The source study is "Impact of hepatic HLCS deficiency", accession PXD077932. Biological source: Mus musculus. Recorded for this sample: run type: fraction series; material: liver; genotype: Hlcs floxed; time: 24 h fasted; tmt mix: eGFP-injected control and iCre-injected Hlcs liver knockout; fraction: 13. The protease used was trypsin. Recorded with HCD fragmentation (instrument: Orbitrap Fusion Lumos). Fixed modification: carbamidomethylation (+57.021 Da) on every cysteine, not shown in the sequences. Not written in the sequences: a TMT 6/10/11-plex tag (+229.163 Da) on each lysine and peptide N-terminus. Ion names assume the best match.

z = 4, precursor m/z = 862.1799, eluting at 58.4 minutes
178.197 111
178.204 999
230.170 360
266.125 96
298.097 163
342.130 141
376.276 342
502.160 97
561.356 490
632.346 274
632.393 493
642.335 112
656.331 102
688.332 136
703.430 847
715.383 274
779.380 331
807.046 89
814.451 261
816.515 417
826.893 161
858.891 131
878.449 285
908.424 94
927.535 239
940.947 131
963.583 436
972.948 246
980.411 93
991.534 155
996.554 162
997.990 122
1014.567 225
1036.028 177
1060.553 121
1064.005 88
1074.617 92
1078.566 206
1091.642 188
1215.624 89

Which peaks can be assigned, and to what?
230.170 whole tag, 266.125 int. HQ, 298.097 int. HC, 342.130 int. PED, 376.276 y1, 502.160 int. CPED, 561.356 y3, 632.346 b4, 632.393 y4, 688.332 b10^2, 703.430 y5, 715.383 b5-CH4SO, 779.380 b5, 814.451 b6-CH4SO, 816.515 y6, 858.891 b13^2, 878.449 b6, 908.424 b14^2, 927.535 b7-CH4SO, 963.583 y7, 972.948 b15^2, 991.534 b7, 1014.567 b8-CH4SO, 1036.028 y16^2, 1060.553 b8-H2O, 1074.617 y8-NH3, 1078.566 b8, 1091.642 y8, 1215.624 b9

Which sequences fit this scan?
ATTEM(+15.99)VLSHCPEDVELCHQFIAAGQK
P(correct): 0.99

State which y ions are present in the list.
y1, y3, y4, y5, y6, y7, y8 and y16.

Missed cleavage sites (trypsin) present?
No missed sites.